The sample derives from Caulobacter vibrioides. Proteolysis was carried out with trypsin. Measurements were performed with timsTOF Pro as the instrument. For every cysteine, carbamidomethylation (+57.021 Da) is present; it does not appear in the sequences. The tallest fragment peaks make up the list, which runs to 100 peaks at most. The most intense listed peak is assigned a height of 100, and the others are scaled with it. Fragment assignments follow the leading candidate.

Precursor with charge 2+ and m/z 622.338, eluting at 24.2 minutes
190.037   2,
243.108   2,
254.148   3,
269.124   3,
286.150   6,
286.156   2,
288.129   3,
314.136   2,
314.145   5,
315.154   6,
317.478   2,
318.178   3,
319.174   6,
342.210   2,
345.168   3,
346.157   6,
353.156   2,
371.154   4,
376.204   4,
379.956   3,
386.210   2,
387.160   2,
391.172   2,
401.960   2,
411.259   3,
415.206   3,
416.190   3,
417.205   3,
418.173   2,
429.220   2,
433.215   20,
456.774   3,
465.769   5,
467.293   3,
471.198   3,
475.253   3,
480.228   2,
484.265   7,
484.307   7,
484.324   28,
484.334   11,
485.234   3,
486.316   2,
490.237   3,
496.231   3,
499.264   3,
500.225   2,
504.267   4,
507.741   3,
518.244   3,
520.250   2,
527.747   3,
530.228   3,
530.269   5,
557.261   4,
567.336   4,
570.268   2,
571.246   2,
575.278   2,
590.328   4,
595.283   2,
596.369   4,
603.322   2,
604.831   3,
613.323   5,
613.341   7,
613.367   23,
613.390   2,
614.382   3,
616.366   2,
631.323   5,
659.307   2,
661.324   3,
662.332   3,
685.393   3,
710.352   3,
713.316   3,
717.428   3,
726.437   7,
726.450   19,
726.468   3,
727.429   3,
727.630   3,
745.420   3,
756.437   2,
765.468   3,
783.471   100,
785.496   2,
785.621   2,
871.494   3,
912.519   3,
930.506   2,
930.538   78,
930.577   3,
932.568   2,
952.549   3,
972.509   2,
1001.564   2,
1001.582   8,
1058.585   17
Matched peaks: 243.108 = b4, 286.150 = a5, 314.145 = b5, 318.178 = int FGL, 456.774 = y8-18^2+, 465.769 = y8^2+, 467.293 = y4-17, 484.324 = y4, 490.237 = a7, 500.225 = b7-18, 518.244 = b7, 603.322 = a8, 613.341 = parent-18^2+, 613.367 = y5, 631.323 = b8, 726.450 = y6, 765.468 = y7-18, 783.471 = y7, 912.519 = y8-18, 930.538 = y8, 1001.582 = y9, 1058.585 = y10
Sequence: GGAGAFGLEPLVR
Confidence: 99%
Other contenders: none close
Mods: none | Elemental formula: C56H90N16O16 | Monoisotopic mass: 1242.6721 Da | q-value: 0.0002 | Residues the ladder does not order: G1-A3, P10-R13